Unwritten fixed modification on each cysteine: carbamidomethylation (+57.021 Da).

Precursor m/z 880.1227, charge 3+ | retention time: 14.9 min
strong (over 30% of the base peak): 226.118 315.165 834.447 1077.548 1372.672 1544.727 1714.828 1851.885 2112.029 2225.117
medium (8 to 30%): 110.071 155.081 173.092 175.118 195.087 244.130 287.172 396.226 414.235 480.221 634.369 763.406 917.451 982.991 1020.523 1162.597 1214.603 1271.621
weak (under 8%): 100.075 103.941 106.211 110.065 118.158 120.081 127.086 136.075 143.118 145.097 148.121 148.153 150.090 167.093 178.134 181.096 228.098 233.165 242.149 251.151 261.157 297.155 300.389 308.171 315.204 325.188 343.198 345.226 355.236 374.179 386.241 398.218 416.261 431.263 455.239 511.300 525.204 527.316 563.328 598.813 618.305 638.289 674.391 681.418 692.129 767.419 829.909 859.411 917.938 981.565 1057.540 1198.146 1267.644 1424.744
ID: ATAAVIFLHGLGDTGHGWAEAFAGIR
Posterior probability: 0.99
Competing matches: none close
Modified residues: none
Molecular formula: C121H180N34O33
Calculated monoisotopic mass: 2637.3452 Da
Error: +0.4 ppm
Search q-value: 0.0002
Order taken from the database: A1-T2, G10-L11, G12-D13, G24-I25
Ions assigned: [(1851.885, "y(18)"), (1714.828, "y(17)"), (1077.548, "y(10)"), (315.165, "b(4)"), (226.118, "b(3)-H2O"), (2112.029, "y(20)"), (834.447, "y(8)"), (1372.672, "y(13)"), (2225.117, "y(21)"), (1544.727, "y(15)"), (110.071, "H immonium"), (1020.523, "y(9)"), (1214.603, "y(11)"), (414.235, "b(5)"), (763.406, "y(7)"), (244.130, "b(3)"), (634.369, "y(6)"), (1271.621, "y(12)"), (175.118, "y(1)"), (982.991, "y(19)²⁺"), (173.092, "b(2)"), (1162.597, "y(22)²⁺"), (287.172, "a(4)"), (195.087, "int(HG)"), (396.226, "b(5)-H2O"), (155.081, "b(2)-H2O"), (917.451, "y(18)-H2O²⁺"), (343.198, "int(TAAV)"), (917.938, "y(18)-NH3²⁺"), (145.097, "a(2)"), (398.218, "int(FLH)"), (386.241, "a(5)"), (242.149, "int(AAV)"), (416.261, "y(4)"), (251.151, "int(LH)"), (431.263, "int(AVIF)"), (455.239, "int(FLHG)"), (345.226, "y(3)"), (297.155, "b(4)-H2O"), (308.171, "int(LHG)"), (120.081, "F immonium"), (511.300, "int(IFLH)"), (563.328, "y(5)"), (674.391, "b(7)"), (1424.744, "b(15)"), (527.316, "b(6)"), (261.157, "int(IF)"), (233.165, "int(IF-CO)"), (355.236, "int(AAVI)"), (167.093, "int(HG-CO)")]

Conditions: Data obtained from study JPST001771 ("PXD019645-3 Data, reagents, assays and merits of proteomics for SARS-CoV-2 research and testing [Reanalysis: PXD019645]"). Conditions of this sample: material: cells. Digest: trypsin. The spectra were recorded on Orbitrap Fusion Lumos.